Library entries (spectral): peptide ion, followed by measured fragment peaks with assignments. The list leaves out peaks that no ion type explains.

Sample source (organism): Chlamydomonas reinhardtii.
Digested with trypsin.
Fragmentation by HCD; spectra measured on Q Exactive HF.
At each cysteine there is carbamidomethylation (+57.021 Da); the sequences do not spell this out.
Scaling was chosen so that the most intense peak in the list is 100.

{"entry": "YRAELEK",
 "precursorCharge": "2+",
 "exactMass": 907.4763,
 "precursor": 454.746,
 "data": [[102.055, 38, "E immonium"], [112.087, 6, "R-NH3 immonium"], [129.102, 100, "y1-H2O"], [130.086, 79, "y1-NH3"], [136.076, 35, "Y immonium"], [147.113, 71, "y1"], [201.087, 3, "internal AE"], [243.134, 4, "internal EL"], [258.145, 22, "y2-H2O"], [260.630, 6, "b4 2+"], [276.155, 9, "y2"], [303.145, 15, "b2-NH3"], [320.173, 5, "b2"], [363.213, 5, "a3"], [374.183, 3, "b3-NH3"], [389.238, 6, "y3"], [391.209, 4, "b3"], [445.742, 5, "p-H2O 2+"], [446.231, 6, "p-NH3 2+"], [492.259, 12, "a4"], [503.224, 5, "b4-NH3"], [520.252, 68, "b4"], [589.322, 5, "y5"], [605.342, 17, "a5"], [633.336, 45, "b5"], [734.383, 42, "a6"], [762.378, 52, "b6"]]}
Reliability: 99%

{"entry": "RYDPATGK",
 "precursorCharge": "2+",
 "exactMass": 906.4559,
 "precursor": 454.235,
 "data": [[112.087, 5, "R-NH3 immonium"], [129.102, 72, "y1-H2O"], [130.086, 26, "y1-NH3"], [136.076, 5, "Y immonium"], [147.113, 31, "y1"], [186.124, 13, "y2-H2O"], [187.108, 5, "y2-NH3"], [204.136, 39, "y2"], [270.144, 5, "internal PAT"], [305.183, 22, "y3"], [327.165, 4, "internal PATG"], [343.666, 4, "b6-H2O 2+"], [376.221, 4, "y4"], [418.172, 8, "b3-NH3"], [435.198, 100, "b3"], [445.226, 5, "p-H2O 2+"], [445.727, 6, "p-NH3 2+"], [473.272, 25, "y5"], [532.251, 8, "b4"], [575.294, 9, "a5"], [603.287, 21, "b5"], [676.341, 8, "a6"], [686.324, 5, "b6-H2O"], [704.332, 8, "b6"], [733.363, 5, "y7-H2O"], [743.344, 6, "b7-H2O"], [761.358, 30, "b7"]]}
Reliability: 99%

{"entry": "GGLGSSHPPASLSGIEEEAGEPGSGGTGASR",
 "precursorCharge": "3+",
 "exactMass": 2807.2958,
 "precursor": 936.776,
 "data": [[110.072, 3, "H immonium"], [175.119, 17, "y1"], [201.124, 9, "internal SL"], [241.082, 4, "internal EE-H2O"], [259.093, 10, "internal EE"], [262.152, 4, "y2"], [388.138, 6, "internal EEE"], [423.708, 35, "y10 2+"], [548.285, 6, "y6"], [596.276, 7, "b7"], [605.298, 7, "y7"], [692.334, 7, "y8"], [749.357, 13, "y9"], [846.408, 100, "y10"], [975.433, 8, "y11"], [1032.470, 26, "y12"], [1061.533, 6, "b12"], [1103.493, 13, "y13"], [1205.588, 9, "b14"], [1232.546, 5, "y14"], [1253.592, 9, "y27-H2O 2+"], [1318.693, 13, "b15"]]}
Reliability: 99%

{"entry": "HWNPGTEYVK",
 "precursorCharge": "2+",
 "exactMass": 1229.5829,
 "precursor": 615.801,
 "data": [[102.055, 6, "E immonium"], [110.072, 100, "H immonium"], [129.102, 18, "y1-H2O"], [130.086, 14, "y1-NH3"], [136.076, 27, "Y immonium"], [147.113, 20, "y1"], [159.091, 12, "W immonium"], [212.103, 4, "internal NP"], [246.182, 7, "y2"], [296.151, 29, "a2"], [324.145, 22, "b2"], [385.172, 5, "internal PGTE"], [409.245, 5, "y3"], [420.178, 16, "b3-H2O"], [438.187, 7, "b3"], [548.235, 5, "internal PGTEY"], [647.302, 4, "internal PGTEYV"], [793.409, 15, "y7"], [822.349, 5, "b7"], [890.441, 4, "y8-NH3"], [907.447, 6, "y8"], [985.404, 3, "b8"]]}
Reliability: 99%

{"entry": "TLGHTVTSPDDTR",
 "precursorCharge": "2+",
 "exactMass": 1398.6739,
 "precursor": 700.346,
 "data": [[110.072, 37, "H immonium"], [158.093, 7, "y1-NH3"], [167.093, 18, "internal GH-CO"], [175.120, 24, "y1"], [187.144, 19, "a2"], [195.087, 20, "internal GH"], [244.165, 12, "a3"], [276.167, 100, "y2"], [278.124, 9, "internal GHT-H2O"], [296.134, 6, "internal GHT"], [381.225, 12, "a4"], [391.193, 18, "y3"], [409.219, 16, "b4"], [492.256, 8, "b5-H2O"], [510.266, 18, "b5"], [555.757, 10, "y10-H2O 2+"], [591.325, 7, "b6-H2O"], [603.271, 8, "y5"], [690.308, 12, "y6"], [691.338, 28, "p-H2O 2+"], [791.354, 28, "y7"], [890.416, 31, "y8"], [991.469, 41, "y9"], [1106.521, 6, "b11-H2O"], [1185.543, 8, "y11"]]}
Reliability: 99%